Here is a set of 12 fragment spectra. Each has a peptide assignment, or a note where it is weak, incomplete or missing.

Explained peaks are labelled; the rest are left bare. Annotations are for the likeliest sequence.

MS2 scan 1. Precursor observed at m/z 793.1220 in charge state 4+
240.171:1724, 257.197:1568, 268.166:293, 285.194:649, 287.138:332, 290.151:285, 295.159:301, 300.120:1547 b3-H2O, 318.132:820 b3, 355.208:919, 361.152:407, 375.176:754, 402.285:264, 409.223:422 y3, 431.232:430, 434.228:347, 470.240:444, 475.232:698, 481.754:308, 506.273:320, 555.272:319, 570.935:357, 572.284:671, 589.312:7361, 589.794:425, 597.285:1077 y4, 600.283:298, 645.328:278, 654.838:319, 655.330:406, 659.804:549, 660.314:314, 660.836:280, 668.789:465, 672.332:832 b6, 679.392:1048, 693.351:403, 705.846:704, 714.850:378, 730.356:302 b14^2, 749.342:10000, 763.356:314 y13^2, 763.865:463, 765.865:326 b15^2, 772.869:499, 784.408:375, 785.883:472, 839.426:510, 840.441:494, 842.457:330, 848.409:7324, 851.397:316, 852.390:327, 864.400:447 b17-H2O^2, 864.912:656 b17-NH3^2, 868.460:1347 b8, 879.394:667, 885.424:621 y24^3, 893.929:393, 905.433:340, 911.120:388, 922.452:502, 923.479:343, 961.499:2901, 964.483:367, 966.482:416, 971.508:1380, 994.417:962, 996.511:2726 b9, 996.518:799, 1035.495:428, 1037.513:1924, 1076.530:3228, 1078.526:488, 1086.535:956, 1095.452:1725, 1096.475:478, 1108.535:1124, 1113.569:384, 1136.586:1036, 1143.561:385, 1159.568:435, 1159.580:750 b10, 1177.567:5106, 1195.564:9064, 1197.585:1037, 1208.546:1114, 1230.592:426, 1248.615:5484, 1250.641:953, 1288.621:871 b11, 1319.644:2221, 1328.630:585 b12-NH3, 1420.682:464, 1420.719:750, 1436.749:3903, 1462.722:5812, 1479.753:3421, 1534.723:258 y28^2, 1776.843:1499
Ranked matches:
  TTDPTRPVQYEGGGANTAATDIVC(cam)PM(cam)YAR	0.35
Observed mass: 3168.459 Da

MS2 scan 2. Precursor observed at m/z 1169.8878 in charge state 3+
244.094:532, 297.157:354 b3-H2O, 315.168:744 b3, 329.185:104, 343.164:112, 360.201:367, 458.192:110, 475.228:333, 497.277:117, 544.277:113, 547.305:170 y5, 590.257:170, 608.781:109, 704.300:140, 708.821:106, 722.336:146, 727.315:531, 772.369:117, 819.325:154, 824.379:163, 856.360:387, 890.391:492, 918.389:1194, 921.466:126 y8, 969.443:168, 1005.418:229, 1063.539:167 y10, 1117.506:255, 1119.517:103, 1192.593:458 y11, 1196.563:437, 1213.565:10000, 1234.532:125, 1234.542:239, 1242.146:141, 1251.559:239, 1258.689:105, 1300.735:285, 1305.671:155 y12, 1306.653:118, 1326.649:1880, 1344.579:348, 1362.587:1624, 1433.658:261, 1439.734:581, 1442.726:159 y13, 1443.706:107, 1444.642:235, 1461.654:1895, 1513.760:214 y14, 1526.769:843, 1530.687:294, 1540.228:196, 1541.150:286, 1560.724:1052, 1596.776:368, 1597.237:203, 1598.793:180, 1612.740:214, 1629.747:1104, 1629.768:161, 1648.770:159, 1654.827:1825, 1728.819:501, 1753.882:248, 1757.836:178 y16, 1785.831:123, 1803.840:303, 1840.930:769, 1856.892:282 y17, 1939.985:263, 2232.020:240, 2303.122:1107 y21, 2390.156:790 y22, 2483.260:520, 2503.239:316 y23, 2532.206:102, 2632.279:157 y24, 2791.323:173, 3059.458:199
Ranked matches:
  NSIIGDDC(cam)EISPYSVVEDAHLEAAC(cam)TIGPFAR via the M+1 peak	0.90
Monoisotopic mass: 3505.6130 Da
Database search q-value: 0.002
Protein: Bifunctional protein GlmU (glmU, A0A7H8UB14)
Observed mass: 3506.642 Da (M+1 peak)
Stretches of unproven order: N1-I3, I4-C8, P12-V15, E17-D18, C25-I27, G28-R32

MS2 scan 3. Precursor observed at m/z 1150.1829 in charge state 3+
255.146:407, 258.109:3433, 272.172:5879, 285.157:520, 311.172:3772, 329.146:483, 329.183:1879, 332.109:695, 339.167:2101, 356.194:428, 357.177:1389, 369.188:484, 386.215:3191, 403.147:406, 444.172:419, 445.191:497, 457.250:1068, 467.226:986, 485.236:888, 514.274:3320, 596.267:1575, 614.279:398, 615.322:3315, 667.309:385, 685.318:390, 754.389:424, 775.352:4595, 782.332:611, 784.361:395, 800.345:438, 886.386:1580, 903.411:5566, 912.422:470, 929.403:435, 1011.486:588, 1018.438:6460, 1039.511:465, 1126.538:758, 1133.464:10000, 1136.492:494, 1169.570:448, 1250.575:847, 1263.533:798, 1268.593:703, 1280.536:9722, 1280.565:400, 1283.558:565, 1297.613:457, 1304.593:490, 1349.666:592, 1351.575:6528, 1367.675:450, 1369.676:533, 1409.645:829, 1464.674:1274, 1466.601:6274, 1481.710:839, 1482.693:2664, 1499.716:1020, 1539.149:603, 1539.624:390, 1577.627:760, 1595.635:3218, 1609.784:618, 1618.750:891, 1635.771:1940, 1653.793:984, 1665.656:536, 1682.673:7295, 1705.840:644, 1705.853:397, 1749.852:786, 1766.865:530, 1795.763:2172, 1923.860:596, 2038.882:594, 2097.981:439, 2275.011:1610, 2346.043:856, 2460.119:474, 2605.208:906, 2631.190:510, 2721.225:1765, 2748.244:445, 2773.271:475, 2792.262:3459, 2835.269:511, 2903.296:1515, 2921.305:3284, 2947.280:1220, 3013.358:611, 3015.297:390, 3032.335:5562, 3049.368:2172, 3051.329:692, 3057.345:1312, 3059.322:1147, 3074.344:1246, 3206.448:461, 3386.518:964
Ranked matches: not identified
Observed mass: 3447.527 Da

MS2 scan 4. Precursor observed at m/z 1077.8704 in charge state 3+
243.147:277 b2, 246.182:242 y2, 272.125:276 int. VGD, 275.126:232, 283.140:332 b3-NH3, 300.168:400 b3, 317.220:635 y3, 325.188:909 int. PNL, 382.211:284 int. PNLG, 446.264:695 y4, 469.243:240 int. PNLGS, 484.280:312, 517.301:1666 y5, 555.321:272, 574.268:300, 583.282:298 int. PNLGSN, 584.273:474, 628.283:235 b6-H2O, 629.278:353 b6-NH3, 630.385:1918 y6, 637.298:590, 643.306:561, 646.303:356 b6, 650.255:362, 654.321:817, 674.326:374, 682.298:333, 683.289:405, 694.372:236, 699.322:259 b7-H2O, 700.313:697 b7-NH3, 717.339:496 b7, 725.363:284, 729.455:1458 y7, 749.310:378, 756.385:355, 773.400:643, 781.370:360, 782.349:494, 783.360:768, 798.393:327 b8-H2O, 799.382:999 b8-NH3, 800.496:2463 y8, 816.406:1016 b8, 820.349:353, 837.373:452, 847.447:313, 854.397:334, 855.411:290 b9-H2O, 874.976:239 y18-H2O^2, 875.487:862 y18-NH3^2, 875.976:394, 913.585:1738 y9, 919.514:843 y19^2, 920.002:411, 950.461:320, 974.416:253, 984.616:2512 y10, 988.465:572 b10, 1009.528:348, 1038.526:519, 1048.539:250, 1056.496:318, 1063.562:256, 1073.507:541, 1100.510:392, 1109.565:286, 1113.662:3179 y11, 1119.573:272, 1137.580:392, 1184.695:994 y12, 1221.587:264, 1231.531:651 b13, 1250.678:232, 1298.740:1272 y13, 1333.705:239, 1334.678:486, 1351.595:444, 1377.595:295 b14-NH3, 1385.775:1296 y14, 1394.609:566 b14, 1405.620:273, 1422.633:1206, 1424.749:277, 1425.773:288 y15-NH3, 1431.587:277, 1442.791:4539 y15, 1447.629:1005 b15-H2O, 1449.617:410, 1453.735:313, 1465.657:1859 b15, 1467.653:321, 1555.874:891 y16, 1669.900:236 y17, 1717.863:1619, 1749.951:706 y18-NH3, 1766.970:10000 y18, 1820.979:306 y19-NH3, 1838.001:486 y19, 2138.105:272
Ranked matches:
  AK(carb)GMNTAVGDEGGYAPNLGSNAEALAVIAEAVK	0.90
Monoisotopic mass: 3230.5878 Da
Observed mass: 3230.589 Da
Stretches of unproven order: A1-K2, M4-T6, G9-D10, E11-G13, V32-K33

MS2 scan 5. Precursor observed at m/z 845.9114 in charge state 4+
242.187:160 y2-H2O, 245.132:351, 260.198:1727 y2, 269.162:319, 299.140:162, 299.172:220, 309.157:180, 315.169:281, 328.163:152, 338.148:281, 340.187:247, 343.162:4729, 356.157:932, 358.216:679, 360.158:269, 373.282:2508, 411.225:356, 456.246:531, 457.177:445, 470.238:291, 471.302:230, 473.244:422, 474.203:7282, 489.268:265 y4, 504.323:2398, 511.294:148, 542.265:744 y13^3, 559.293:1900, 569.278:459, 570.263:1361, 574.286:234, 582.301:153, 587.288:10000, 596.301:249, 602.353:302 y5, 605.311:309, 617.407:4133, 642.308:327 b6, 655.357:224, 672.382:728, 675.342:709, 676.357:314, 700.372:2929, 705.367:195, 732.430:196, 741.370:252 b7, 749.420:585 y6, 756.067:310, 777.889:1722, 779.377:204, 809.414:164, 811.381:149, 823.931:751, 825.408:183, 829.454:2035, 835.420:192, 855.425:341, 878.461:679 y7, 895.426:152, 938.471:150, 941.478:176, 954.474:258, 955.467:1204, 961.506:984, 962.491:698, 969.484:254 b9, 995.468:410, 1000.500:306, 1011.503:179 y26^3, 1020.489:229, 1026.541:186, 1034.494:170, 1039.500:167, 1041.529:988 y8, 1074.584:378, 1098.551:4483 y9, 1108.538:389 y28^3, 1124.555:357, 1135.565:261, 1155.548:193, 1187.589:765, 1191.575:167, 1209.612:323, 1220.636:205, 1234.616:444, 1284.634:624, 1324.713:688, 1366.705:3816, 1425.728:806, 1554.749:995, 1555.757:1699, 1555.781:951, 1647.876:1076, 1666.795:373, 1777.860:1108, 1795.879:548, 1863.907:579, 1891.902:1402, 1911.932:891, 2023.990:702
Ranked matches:
  GQYGHVVIDMYPLEPGSNPK(succ)GYEFINDIK	0.40
Observed mass: 3379.616 Da

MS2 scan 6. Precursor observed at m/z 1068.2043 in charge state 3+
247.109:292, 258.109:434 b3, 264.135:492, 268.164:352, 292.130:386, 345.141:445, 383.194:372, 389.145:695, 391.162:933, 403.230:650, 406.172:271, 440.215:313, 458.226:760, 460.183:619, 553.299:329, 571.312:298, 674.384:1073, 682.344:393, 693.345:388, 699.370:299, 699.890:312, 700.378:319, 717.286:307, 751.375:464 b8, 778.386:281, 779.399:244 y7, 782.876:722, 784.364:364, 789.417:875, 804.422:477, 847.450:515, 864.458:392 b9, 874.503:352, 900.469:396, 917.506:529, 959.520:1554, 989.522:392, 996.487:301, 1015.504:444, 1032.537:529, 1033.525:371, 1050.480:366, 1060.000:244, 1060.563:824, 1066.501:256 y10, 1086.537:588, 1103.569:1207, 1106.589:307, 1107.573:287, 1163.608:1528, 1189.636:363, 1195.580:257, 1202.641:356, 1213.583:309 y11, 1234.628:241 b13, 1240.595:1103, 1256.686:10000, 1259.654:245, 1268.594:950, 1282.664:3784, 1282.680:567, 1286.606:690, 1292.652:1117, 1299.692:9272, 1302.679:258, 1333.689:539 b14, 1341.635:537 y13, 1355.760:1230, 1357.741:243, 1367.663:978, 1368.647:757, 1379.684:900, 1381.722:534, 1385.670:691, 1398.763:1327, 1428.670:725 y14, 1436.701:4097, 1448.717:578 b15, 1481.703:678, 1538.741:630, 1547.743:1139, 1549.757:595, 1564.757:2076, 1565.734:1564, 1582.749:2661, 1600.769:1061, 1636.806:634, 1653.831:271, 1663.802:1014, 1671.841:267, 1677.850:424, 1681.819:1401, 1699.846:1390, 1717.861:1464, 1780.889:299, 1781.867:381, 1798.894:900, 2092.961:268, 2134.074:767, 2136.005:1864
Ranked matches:
  AADGSHIVLGAQNVDVNLSGAFTGETSAEMLK	0.85
Monoisotopic mass: 3201.5612 Da
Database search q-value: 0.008
Protein: Triosephosphate isomerase (tpiA, A0A0A7ZL48)
Observed mass: 3201.591 Da
Stretches of unproven order: A1-D3, G4-V8, G10-N13, V16-L18, G20-A21, T23-E25, T26-K32

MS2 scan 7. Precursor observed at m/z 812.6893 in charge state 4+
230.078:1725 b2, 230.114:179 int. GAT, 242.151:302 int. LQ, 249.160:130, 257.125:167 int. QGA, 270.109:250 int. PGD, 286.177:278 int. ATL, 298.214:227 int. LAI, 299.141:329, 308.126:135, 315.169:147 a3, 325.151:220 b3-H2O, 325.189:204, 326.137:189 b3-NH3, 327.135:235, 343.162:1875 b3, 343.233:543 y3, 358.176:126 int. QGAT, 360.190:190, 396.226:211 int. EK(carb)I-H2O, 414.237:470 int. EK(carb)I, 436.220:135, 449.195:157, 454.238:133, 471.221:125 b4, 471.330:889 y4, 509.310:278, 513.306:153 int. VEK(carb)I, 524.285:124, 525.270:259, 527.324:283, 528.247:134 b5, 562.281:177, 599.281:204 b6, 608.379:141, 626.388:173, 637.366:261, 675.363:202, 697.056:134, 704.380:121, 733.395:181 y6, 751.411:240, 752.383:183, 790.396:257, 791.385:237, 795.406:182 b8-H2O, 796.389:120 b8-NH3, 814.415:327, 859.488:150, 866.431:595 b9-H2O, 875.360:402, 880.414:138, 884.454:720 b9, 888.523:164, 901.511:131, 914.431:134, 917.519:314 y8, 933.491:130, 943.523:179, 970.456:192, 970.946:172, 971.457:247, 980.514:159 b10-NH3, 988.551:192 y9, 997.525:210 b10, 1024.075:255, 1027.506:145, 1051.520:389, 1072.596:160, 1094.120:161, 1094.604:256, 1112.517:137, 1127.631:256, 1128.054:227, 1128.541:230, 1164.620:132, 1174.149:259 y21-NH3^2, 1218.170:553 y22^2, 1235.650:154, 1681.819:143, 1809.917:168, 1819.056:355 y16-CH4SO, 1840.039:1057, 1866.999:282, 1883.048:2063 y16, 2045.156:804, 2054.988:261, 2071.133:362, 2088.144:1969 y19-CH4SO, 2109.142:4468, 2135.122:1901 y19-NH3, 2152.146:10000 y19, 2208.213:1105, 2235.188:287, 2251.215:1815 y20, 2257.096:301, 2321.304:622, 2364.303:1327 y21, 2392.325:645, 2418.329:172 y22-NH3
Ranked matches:
  NDLQGATLAIVPGDPERVEK(carb)IAALM(ox)DKPVK	0.75
Observed mass: 3246.728 Da

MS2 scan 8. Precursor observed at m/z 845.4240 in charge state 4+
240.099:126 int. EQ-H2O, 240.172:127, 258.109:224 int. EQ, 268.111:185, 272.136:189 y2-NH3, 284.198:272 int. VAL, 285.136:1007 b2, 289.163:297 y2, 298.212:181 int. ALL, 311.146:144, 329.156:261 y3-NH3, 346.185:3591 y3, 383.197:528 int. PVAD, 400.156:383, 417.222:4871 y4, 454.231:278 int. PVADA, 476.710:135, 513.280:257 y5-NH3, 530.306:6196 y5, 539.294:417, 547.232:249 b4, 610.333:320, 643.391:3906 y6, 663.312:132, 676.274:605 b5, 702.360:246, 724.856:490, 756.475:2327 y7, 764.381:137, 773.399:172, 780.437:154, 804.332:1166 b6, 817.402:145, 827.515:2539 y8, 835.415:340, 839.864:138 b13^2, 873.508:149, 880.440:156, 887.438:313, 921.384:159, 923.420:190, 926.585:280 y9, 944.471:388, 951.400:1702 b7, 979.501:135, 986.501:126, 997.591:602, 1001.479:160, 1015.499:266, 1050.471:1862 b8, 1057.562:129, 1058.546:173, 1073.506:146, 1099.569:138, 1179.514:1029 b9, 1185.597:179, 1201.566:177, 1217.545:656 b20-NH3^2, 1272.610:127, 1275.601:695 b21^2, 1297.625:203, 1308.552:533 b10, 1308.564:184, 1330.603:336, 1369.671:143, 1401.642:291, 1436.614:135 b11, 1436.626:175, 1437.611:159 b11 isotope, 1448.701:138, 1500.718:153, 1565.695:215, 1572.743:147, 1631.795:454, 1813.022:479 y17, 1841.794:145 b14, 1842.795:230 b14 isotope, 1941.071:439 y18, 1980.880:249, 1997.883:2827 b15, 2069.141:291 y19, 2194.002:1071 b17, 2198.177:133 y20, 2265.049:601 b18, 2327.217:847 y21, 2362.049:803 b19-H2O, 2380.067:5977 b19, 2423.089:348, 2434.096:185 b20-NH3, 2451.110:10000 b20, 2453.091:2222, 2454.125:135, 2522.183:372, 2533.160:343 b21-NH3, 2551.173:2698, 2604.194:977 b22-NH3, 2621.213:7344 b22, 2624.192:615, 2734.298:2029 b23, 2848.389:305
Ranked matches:
  FHDFEQFVEEQQNYRPVADAVALLLAGNR via the M+2 peak	0.99
Monoisotopic mass: 3375.6636 Da
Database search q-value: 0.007
Protein: RNA polymerase-associated protein RapA (rapA, A0A7H8U9C5)
Observed mass: 3377.667 Da (M+2 peak)
Stretches of unproven order: F1-H2, D3-F4, P16-V17, N28-R29

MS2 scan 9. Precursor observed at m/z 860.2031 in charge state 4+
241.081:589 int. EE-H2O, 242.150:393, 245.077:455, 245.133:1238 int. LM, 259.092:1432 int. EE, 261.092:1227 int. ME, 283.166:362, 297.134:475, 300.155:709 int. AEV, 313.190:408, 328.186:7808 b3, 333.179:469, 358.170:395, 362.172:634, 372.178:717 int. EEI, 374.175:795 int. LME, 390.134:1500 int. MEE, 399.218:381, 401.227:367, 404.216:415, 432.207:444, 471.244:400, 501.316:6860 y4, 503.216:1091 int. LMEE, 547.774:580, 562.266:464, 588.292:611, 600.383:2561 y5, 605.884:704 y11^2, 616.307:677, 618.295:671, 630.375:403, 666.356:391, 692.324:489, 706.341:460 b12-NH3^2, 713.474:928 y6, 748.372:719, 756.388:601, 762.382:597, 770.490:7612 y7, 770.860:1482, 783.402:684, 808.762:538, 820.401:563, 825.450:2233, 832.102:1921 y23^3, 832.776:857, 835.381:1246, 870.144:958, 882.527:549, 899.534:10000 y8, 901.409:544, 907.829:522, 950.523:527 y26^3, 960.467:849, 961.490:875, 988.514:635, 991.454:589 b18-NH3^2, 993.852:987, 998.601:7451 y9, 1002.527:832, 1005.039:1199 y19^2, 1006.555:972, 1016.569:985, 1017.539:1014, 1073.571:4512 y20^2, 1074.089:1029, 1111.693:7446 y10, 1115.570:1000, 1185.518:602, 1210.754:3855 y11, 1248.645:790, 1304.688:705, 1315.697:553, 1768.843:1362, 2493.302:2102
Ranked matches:
  DVLMEEIIANYHANAQDAEVVLVEGLVPTRK via the M+1 peak	0.80
Observed mass: 3436.783 Da (M+1 peak)

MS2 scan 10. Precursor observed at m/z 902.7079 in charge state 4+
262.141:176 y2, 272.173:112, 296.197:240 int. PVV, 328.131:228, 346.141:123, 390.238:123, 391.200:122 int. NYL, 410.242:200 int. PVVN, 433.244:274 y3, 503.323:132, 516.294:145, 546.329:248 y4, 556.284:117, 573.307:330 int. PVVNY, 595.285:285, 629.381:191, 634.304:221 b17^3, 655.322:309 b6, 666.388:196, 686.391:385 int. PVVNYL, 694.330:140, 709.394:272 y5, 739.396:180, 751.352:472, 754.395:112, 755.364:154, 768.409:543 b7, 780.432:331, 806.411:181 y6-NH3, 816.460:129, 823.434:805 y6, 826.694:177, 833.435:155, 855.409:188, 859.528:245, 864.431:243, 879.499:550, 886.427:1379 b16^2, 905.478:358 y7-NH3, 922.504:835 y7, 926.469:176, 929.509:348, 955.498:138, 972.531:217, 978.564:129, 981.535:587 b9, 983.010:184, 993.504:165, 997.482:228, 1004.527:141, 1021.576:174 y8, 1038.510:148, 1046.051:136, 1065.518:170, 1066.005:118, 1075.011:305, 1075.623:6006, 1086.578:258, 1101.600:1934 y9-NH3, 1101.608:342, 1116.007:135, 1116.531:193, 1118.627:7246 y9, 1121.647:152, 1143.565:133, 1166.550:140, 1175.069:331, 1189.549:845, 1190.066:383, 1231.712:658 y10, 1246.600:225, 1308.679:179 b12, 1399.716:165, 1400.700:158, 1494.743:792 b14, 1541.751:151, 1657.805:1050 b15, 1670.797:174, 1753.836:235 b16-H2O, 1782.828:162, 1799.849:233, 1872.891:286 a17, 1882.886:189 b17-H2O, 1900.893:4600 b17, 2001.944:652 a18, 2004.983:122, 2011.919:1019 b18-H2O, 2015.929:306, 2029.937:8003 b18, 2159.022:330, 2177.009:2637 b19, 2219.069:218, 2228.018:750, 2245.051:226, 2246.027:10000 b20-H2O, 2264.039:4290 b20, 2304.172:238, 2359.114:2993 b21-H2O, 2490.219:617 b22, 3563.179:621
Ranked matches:
  VMVTSHLGRPTEGEYNEEFSLLPVVNYLK(carb)DK	0.90
Monoisotopic mass: 3606.8028 Da
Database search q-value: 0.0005
Protein: Phosphoglycerate kinase (pgk, A0A6S5JWX2)
Observed mass: 3606.802 Da
Stretches of unproven order: V1-H6, G8-R9, P10-E12, G13-E14, D30-K31

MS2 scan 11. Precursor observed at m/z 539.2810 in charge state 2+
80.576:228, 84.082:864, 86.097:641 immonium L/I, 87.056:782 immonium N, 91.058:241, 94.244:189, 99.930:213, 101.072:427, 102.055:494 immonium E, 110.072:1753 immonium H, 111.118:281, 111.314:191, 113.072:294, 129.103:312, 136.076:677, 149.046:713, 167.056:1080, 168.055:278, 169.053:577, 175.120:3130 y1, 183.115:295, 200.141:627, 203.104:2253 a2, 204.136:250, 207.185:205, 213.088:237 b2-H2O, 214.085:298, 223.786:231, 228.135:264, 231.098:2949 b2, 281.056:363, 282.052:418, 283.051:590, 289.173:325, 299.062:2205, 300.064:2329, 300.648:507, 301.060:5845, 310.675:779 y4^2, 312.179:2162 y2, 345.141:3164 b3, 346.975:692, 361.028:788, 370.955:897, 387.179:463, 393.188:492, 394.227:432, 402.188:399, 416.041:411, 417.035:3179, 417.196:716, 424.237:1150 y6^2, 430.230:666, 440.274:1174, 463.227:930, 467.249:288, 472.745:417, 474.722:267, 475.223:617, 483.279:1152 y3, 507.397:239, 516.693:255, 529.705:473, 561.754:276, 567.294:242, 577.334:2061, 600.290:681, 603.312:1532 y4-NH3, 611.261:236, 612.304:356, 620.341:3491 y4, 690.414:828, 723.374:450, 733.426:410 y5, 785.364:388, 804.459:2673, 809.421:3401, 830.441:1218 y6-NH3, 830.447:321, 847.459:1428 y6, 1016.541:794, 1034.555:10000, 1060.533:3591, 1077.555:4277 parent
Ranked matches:
  TENIHK(carb)HR	0.90
Monoisotopic mass: 1076.5475 Da
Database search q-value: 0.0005
Observed mass: 1076.547 Da
Stretches of unproven order: T1-E2

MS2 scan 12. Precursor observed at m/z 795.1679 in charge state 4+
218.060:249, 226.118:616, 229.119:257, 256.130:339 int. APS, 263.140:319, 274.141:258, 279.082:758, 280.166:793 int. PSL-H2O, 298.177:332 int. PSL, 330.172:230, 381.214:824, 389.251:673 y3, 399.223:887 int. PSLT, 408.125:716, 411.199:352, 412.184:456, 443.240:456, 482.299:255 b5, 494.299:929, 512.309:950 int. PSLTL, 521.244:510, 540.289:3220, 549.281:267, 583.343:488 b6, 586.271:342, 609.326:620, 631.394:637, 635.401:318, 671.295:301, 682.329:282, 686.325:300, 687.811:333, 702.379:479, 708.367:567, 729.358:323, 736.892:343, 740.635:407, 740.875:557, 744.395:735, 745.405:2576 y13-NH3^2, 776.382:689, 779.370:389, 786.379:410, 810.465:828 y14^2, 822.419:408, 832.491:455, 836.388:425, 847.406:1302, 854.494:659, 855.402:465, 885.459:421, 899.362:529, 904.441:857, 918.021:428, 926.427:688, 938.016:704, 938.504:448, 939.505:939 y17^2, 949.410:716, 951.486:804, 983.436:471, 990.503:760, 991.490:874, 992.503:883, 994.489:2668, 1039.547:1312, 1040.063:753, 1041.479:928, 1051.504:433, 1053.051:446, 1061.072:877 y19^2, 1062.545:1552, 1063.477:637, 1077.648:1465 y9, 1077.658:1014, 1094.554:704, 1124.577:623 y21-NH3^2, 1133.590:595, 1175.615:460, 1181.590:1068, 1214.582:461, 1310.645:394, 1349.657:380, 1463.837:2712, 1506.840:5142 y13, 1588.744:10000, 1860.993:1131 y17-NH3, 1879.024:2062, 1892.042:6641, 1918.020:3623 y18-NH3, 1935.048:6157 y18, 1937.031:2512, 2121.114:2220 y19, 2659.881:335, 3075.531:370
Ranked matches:
  LAPSLTLGC(cam)GSWGGNSISENVGPK(carb)HLINKK	0.35
Observed mass: 3176.642 Da

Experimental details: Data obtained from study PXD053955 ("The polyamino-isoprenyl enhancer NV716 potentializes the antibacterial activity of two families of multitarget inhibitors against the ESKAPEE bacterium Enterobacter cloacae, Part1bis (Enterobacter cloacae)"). The sample derives from Enterobacter cloacae. The peptides result from digestion with trypsin. Instrument of acquisition: Q Exactive Plus. Peaks come from MaxQuant's processed lists, in which most multiply charged fragments are given as 1+.